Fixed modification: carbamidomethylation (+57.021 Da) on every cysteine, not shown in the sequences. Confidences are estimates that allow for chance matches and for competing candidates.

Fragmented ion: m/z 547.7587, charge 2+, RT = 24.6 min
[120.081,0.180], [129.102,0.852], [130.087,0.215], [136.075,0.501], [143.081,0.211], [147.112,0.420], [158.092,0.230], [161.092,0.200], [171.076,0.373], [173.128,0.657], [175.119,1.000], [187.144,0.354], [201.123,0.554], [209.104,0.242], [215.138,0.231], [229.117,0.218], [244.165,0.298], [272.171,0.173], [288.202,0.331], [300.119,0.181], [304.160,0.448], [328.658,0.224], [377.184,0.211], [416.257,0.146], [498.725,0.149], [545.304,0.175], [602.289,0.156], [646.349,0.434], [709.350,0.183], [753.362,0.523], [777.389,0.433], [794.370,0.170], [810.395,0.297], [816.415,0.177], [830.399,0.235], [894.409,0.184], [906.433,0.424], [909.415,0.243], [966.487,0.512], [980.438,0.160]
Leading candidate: STEMTEQLR
Estimated confidence: almost certain
Modifications: none; Elemental formula: C43H75N13O18S; Monoisotopic mass: 1093.5074 Da; Explained intensity: 30%; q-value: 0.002; Observed mass: 1093.503 Da; Order taken from the database: S1-T2
Ion assignments: y1-NH3 at 158.09; a2 at 161.09; b2-H2O at 171.08; y1 at 175.12; y2 at 288.20; b3-H2O at 300.12; y3 at 416.26; y4 at 545.30; y5 at 646.35; y6 at 777.39; y7 at 906.43

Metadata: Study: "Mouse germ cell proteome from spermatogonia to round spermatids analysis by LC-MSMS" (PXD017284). The analysed material came from Mus musculus. Recorded for this sample: material: male germ cells; fraction: fraction 1. Digestion: trypsin. Acquired on Q Exactive HF with HCD.